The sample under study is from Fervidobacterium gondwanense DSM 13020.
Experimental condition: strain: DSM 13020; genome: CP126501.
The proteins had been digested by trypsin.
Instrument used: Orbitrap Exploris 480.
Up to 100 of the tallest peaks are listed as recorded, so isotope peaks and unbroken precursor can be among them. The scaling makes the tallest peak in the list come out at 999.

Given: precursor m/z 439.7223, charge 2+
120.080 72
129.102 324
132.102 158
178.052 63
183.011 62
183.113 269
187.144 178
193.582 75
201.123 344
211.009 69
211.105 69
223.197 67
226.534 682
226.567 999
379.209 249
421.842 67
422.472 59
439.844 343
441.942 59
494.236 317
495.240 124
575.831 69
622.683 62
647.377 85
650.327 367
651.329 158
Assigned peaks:
120.080	immonium F
201.123	a2
211.105	b2-H2O
379.209	y3
494.236	y4
495.240	y4 iso1
650.327	y6
651.329	y6 iso1
Top hit: EVGVDGFR, 90%
Precursor error: +0.8 ppm
Share of listed intensity explained: 32%
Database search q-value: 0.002
Species: Fervidobacterium gondwanense
Neutral mass: 877.430 Da
Order not fixed by the main ion series: E1-V2, G3-V4, G6-R8